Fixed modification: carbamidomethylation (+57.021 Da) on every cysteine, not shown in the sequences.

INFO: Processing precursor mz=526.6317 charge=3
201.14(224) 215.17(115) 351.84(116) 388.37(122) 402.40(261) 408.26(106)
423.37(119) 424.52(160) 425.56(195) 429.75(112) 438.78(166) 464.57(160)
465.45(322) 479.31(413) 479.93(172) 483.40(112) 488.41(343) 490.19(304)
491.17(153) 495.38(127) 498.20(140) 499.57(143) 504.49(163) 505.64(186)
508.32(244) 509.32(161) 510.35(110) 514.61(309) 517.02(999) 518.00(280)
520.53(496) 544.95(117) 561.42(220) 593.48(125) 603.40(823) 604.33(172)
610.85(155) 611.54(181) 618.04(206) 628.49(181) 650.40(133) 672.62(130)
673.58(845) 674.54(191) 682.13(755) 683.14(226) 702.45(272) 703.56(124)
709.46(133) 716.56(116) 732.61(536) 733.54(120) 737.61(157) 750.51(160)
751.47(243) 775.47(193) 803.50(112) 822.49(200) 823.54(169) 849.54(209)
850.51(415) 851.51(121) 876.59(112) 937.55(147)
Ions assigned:
| m/z | ion |
|---|---|
| 490.19 | y4 |
| 603.40 | y5 |
| 702.45 | y6 |
| 803.50 | y7 |
| 402.40 | y7^2 |
| 504.49 | y9^2 |
| 682.13 | y12^2 |
| 215.17 | b2 |
| 628.49 | b6 |
| 775.47 | b7 |
| 388.37 | b7^2 |
| 876.59 | b8 |
| 438.78 | b8^2 |
| 488.41 | b9^2 |
| 544.95 | b10^2 |
| 716.56 | b13^2 |
| 479.31 | b9-H2O^2 |
| 604.33 | y5+i |
| 703.56 | y6+i |
Candidates: {"TLKDLGFTVLDVEK": "99%"}
Modified residues: none
Molecular formula: C72H120N16O23
Monoisotopic mass: 1576.8712 Da
Precursor error: +1.3 ppm
Intensity explained: 32%
Bonds covered: 8 of 13
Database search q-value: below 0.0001
From protein: Caspase-7 (CGI_10004459, K1QHS5)
Location: 50-63
Observed mass: 1576.873 Da
Stretches of unproven order: T1-L2, K3-L5, D11-E13

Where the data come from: Material from Magallana gigas was analysed. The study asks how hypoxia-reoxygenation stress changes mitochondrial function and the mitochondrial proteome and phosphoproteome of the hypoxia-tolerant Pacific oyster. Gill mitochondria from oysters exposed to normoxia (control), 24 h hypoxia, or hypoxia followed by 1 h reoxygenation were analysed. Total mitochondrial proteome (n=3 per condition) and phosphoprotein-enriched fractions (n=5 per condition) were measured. Experimental condition: material: gill mitochondria; extract: phosphoprotein-enriched mitochondrial proteins. enzyme=trypsin. Fragments were measured at unit resolution, so match them within 0.5 m/z.